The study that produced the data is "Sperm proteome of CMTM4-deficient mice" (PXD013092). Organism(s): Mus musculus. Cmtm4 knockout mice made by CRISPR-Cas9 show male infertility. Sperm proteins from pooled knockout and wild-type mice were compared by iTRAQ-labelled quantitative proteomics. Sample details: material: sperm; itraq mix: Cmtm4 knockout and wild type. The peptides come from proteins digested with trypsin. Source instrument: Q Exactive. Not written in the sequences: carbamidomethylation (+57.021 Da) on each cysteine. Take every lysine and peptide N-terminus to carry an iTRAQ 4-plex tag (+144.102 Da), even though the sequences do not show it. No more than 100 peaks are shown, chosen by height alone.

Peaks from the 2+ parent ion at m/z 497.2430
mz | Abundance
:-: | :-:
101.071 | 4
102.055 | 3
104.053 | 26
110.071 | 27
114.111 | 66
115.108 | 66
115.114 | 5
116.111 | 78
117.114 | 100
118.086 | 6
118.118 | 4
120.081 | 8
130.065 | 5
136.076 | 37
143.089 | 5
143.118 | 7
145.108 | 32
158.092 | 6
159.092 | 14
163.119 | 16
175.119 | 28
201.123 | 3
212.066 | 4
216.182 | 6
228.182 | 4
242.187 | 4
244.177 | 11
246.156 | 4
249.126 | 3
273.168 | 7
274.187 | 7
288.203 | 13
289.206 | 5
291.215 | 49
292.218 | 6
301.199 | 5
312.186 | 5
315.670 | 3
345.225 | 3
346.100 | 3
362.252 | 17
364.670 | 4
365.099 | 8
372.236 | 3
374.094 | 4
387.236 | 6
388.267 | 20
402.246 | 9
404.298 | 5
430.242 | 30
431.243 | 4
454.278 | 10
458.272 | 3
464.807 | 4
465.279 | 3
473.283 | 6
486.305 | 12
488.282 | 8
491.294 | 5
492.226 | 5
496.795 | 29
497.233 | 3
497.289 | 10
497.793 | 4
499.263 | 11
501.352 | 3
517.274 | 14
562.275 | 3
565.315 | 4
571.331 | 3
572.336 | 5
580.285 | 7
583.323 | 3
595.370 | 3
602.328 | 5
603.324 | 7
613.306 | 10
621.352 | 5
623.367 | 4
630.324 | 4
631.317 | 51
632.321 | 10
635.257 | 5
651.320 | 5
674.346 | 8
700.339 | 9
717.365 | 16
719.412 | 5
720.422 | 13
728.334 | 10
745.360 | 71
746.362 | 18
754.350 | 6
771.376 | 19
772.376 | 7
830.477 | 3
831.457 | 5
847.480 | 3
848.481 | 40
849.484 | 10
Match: VGESNNMV
Confidence: 99%
Modified residues: only the fixed ones
Explained intensity: 51%
Protein match: Vesicle transport protein GOT1B (Golt1b, Q9CR60)
Residues: 131-138
Species: Mus musculus
Precursor neutral mass: 992.471 Da
Residues the ladder does not order: none
Ions assigned:
immonium E 102.06
immonium M 104.05
tag reporter 114.11
tag reporter 115.11
tag reporter 115.11
tag reporter 116.11
tag reporter 117.11
y1 118.09
tag reporter isotope 118.12
cleaved tag 145.11
a1 216.18
b1 244.18
y2 249.13
b2 301.20
a3 402.25
b3 430.24
b3 isotope 431.24
b4-H2O 499.26
b4 517.27
a5 603.32
b5-H2O 613.31
b5 631.32
b5 isotope 632.32
a6 717.37
b6-NH3 728.33
b6 745.36
b6 isotope 746.36